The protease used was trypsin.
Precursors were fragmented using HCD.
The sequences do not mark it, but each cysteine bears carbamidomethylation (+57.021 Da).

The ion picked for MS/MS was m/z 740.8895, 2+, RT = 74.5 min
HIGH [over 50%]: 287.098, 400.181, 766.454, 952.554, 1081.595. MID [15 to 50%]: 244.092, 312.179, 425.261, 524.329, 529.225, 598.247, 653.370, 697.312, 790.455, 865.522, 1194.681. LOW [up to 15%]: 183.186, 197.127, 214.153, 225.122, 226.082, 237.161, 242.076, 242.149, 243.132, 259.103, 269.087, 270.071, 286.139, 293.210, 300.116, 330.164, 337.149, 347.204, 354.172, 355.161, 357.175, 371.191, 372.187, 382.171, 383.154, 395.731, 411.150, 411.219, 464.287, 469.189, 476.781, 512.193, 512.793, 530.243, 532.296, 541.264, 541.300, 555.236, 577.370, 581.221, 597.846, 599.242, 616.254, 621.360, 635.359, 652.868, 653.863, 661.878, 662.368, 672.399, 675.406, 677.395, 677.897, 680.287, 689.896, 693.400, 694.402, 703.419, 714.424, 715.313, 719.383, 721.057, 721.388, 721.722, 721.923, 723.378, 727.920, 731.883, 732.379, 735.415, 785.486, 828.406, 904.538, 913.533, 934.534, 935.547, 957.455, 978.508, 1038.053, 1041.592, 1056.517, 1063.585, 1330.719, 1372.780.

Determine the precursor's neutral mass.
Mass (neutral) 1479.764 Da, computed as (m/z − 1.00728) × 2.

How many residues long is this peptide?
Residues: 12.

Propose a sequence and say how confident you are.
[+43.0058]-DQLESVLEVLHR (prob. 0.99)

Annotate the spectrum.
- 287.098: b2
- 952.554: y8
- 1081.595: y9
- 766.454: y6
- 400.181: b3
- 653.370: y5
- 865.522: y7
- 425.261: y3
- 1194.681: y10
- 524.329: y4
- 312.179: y2
- 529.225: b4
- 697.312: b6-H2O
- 598.247: b5-H2O
- 732.379: p-NH3 2+
- 1063.585: y9-H2O
- 372.187: a3
- 270.071: b2-NH3
- 597.846: y10 2+
- 652.868: y11-H2O 2+
- 259.103: a2
- 616.254: b5
- 243.132: int. LE
- 383.154: b3-NH3
- 242.149: int. QL
- 828.406: b7
- 541.300: y9 2+
- 661.878: y11 2+
- 269.087: b2-H2O
- 371.191: int. QLE
- 512.193: b4-NH3
- 330.164: int. LES
- 731.883: p-H2O 2+
- 532.296: y9-H2O 2+
- 225.122: int. LE-H2O
- 382.171: b3-H2O
- 214.153: int. QL-CO
- 957.455: b8
- 1056.517: b9
- 476.781: y8 2+
- 635.359: y5-H2O